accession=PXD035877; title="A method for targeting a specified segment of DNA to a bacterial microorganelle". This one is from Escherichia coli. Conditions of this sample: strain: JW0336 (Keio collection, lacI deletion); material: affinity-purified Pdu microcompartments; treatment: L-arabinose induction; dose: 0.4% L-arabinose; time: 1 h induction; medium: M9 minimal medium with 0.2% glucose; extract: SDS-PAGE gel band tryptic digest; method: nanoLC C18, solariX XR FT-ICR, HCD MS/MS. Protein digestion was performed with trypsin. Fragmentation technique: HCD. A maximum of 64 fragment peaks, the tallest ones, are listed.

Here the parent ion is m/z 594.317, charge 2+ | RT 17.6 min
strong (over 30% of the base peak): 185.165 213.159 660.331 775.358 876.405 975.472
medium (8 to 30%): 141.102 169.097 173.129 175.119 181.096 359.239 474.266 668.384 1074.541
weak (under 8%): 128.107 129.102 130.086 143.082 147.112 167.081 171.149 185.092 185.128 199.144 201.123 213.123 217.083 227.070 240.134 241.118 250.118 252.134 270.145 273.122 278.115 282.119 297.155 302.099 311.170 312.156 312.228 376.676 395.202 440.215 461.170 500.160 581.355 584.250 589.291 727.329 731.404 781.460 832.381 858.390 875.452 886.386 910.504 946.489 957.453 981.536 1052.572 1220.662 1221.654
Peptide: IVVTDADDALR (confidence 99%)
Molecular formula: C50H86N14O19 | Theoretical neutral mass: 1186.6194 Da | Protein match: UPF0194 membrane protein YbhG (ybhG, Q8X7Y9) | Residues: 306-316 | Protein's organism: Escherichia coli | Observed mass: 1186.619 Da | Residues the ladder does not order: A9-L10
Annotated peaks:
VV-CO internal: 171.149
VT-CO internal: 173.129
y1: 175.119
AL internal: 185.128
a2: 185.165
VV internal: 199.144
VT internal: 201.123
b2: 213.159
TD internal: 217.083
DAD internal: 302.099
b3: 312.228
y3: 359.239
y4: 474.266
y5: 589.291
y6: 660.331
y7: 775.358
y8-H2O: 858.390
y8: 876.405
y9: 975.472
y10: 1074.541